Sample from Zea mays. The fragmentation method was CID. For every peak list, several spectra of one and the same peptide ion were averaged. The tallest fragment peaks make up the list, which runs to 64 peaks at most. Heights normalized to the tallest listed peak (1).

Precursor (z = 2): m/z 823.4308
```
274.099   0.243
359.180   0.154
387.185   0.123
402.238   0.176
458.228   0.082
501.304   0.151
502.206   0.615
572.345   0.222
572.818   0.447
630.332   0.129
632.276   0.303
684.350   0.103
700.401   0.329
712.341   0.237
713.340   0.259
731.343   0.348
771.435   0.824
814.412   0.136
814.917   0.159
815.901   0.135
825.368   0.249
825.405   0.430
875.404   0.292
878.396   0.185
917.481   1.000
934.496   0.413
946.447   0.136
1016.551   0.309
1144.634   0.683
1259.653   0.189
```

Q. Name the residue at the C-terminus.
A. Arginine, R.

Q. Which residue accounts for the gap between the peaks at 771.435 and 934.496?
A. The gap equals 163.061 and corresponds to tyrosine (Y), which has a residue mass of 163.063.

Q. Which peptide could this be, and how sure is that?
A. SEGLDPLYAQAVQVR
P(correct): 0.99

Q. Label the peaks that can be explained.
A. 274.099: b3, 387.185: b4, 402.238: y3, 501.304: y4, 502.206: b5, 572.345: y5, 572.818: y10^2, 630.332: y11^2, 684.350: a7, 700.401: y6, 712.341: b7, 771.435: y7, 814.412: prec-H2O^2, 814.917: prec-NH3^2, 875.404: b8, 917.481: y8-NH3, 934.496: y8, 946.447: b9, 1144.634: y10, 1259.653: y11

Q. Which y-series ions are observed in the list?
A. y3, y4, y5, y6, y7, y8, y10 and y11.